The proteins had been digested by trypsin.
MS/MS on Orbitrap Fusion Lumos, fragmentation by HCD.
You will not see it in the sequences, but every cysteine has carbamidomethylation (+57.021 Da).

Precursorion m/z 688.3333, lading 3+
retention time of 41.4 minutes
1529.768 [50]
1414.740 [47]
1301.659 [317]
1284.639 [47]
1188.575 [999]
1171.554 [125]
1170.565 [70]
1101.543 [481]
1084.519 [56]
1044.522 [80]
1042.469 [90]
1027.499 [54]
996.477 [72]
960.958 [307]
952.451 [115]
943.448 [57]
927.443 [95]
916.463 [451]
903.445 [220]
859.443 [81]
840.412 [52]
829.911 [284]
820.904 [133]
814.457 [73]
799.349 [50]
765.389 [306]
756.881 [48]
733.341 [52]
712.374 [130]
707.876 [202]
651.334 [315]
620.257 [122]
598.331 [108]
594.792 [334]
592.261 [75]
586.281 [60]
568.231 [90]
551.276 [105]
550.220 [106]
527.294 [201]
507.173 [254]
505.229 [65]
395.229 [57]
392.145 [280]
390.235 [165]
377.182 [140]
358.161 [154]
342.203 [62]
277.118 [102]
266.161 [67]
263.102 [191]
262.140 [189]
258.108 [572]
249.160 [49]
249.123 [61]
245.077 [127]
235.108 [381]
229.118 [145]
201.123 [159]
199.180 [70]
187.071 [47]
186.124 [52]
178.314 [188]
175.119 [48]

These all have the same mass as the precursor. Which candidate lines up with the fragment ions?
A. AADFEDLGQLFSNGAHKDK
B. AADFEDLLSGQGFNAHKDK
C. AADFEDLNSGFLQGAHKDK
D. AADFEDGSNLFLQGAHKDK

B.

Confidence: confident
Interpreted peaks:
262.14 y2
390.24 y3
527.29 y4
598.33 y5
712.37 y6
859.44 y7
916.46 y8
1044.52 y9
1101.54 y10
551.28 y10++
1188.58 y11
594.79 y11++
1301.66 y12
651.33 y12++
1414.74 y13
707.88 y13++
1529.77 y14
765.39 y14++
829.91 y15++
903.45 y16++
960.96 y17++
996.48 y18++
258.11 b3
1027.50 y9-NH3
1084.52 y10-NH3
1170.57 y11-H2O
1171.55 y11-NH3
586.28 y11-NH3++
1284.64 y12-NH3
756.88 y14-NH3++
820.90 y15-H2O++
952.45 y17-NH3++
187.07 int. AD
201.12 int. LS
229.12 int. DL
235.11 int. DF-CO
245.08 int. ED
249.12 int. FE-CO
263.10 int. DF
266.16 int. HK
277.12 int. FE
342.20 int. DLL
358.16 int. EDL
392.15 int. DFE
505.23 int. FEDL
507.17 int. DFED